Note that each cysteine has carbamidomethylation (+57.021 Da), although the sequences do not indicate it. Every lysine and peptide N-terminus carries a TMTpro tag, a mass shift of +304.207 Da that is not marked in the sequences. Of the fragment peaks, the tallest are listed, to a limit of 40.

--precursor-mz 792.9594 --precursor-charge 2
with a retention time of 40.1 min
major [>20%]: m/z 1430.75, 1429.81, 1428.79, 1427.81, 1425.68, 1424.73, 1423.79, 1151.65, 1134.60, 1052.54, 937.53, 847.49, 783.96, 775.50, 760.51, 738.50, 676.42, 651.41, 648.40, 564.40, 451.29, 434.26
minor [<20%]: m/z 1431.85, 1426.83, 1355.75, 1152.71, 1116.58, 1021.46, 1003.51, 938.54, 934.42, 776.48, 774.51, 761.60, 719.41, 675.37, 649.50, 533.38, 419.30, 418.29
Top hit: EVDAQSSLK
Estimated confidence: very high, 99%
Chemical formula: C56[13C]14H119N13[15N]4O23
Theoretical neutral mass: 1583.9016 Da
Mass error: +1.7 ppm
Intensity explained: 50%
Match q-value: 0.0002
Stretches of unproven order: none
Matched peaks: 434.26 = b1+, 451.29 = y1+, 533.38 = b2+, 564.40 = y2+, 648.40 = b3+, 649.50 = b3+ 13C, 651.41 = y3+, 719.41 = b4+, 738.50 = y4+, 783.96 = precursor-H2O++, 847.49 = b5+, 934.42 = b6+, 937.53 = y6+, 938.54 = y6+ 13C, 1003.51 = b7-H2O+, 1021.46 = b7+, 1052.54 = y7+, 1116.58 = b8-H2O+, 1134.60 = b8+, 1151.65 = y8+, 1152.71 = y8+ 13C

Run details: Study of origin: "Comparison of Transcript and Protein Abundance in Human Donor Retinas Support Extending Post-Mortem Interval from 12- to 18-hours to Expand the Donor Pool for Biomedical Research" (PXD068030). Organism: Homo sapiens. Sample details: material: retina (macular punch inferior to fovea); mixed in multiplex: post-mortem interval 12 h and 18 h, 7 donors; fraction: high pH fraction 21% acetonitrile. Protease for the digest: trypsin. The fragmentation method was CID, and the measurements were made on Orbitrap Eclipse. Fragment masses are of low resolution, good to about 0.5 m/z.